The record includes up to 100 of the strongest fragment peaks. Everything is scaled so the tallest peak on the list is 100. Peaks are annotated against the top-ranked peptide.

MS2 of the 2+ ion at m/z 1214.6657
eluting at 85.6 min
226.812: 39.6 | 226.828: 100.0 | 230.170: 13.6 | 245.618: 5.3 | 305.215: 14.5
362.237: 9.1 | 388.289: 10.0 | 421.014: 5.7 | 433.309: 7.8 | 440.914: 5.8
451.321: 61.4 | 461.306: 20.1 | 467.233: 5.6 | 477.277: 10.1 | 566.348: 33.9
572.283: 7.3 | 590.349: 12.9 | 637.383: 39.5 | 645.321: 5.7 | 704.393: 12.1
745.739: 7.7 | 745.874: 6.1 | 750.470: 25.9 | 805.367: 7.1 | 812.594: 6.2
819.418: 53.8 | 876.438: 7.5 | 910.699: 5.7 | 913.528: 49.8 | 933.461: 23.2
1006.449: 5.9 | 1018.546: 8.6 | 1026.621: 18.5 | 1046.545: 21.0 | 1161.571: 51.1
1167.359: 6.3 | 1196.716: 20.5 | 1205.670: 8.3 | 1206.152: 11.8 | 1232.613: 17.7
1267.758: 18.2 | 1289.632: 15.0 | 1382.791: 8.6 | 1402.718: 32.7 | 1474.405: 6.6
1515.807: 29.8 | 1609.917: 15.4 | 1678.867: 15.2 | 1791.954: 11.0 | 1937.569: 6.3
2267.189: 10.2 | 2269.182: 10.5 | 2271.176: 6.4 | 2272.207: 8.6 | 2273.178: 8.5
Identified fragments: intact tag 305.215 | b1 362.237 | a2 433.309 | y1 451.321 | b2 461.306 | y2 566.348 | b3 590.349 | y3 637.383 | b4 704.393 | y4 750.470 | b5 819.418 | b6 876.438 | y5 913.528 | b7 933.461 | a8 1018.546 | y6 1026.621 | b8 1046.545 | b9 1161.571 | y8 1196.716 | prec-18^2 1205.670 | prec-17^2 1206.152 | b10 1232.613 | y9 1267.758 | b11 1289.632 | y10 1382.791 | b12 1402.718 | b13 1515.807 | y13 1609.917 | b14 1678.867 | b15 1791.954
Peptide call: [TMTpro]-GVENDGGLDAGLIYLADK[TMTpro] 0.99
Formula: C95[13C]14H176N22[15N]4O35
Cleavages seen: 17 of 17
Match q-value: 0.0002
Protein: Uncharacterized protein (Bd2212, Q6ML11)
Species: Bdellovibrio bacteriovorus

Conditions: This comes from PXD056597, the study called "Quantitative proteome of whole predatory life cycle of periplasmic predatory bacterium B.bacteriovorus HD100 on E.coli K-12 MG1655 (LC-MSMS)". Sample species: Bdellovibrio bacteriovorus HD100. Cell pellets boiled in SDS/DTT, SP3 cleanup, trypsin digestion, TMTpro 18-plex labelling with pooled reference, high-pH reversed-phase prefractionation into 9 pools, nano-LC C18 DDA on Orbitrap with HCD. Sample conditions: strain: HD100 and K-12 MG1655; material: cell pellet; genotype: wild type; medium: Ca/HEPES buffer. The proteins underwent trypsin digestion. Instrument: Orbitrap Fusion Lumos.